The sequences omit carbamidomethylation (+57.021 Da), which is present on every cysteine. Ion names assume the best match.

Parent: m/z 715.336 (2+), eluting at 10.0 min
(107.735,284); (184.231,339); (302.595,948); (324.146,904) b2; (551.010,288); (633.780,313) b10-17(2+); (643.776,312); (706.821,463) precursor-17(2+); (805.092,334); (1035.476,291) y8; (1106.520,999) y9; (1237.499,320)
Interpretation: WHACISQRDEK
Posterior probability: 0.60
Other contenders: something else (0.40)
Precursor neutral mass: 1428.657 Da

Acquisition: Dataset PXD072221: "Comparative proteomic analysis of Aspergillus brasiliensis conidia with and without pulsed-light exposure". The biological material was derived from Aspergillus brasiliensis CBS 101740. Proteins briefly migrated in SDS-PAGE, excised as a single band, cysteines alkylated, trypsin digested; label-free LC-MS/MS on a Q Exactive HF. Proteins were cut into peptides with trypsin. MS instrument: Q Exactive HF.